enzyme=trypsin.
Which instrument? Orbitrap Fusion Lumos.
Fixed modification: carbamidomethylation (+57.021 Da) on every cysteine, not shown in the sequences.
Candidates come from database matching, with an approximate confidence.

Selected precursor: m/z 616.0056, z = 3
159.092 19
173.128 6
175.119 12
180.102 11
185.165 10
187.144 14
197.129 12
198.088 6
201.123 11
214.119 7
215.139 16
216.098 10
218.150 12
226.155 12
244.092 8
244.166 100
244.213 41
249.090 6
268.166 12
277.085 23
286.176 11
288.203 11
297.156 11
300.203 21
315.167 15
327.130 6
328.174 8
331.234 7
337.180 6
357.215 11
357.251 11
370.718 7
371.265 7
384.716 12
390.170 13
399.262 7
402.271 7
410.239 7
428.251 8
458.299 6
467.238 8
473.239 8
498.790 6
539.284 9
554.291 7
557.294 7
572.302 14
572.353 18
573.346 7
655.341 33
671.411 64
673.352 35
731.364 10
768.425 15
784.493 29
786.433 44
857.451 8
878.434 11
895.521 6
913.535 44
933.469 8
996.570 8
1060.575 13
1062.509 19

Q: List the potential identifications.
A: KNETVTLM[Oxidation]EIVNTLPK (0.99)

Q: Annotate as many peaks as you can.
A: internal-TV-CO = 173.128; internal-TL-CO = 187.144; internal-TL-H2O = 197.129; internal-NT-H2O = 198.088; internal-TV = 201.123; internal-VN = 214.119; internal-TL = 215.139; internal-NT = 216.098; y(2)-H2O = 226.155; internal-NE = 244.092; y(2) = 244.166; internal-M[Oxidation]E-CO = 249.090; internal-M[Oxidation]E = 277.085; internal-VNT-H2O = 297.156; internal-VNT = 315.167; b(6)-H2O++ = 328.174; b(6)++ = 337.180; y(3) = 357.251; b(7)-H2O++ = 384.716; internal-LM[Oxidation]E = 390.170; internal-IVNT = 428.251; y(4) = 458.299; b(8)++ = 467.238; b(4) = 473.239; b(5)-H2O = 554.291; b(5) = 572.302; b(6)-H2O = 655.341; y(6) = 671.411; b(6) = 673.352; b(7)-H2O = 768.425; y(7) = 784.493; b(7) = 786.433; y(8)-H2O = 895.521; y(8) = 913.535; b(8) = 933.469; y(9)-CH4SO = 996.570; y(9) = 1060.575; b(9) = 1062.509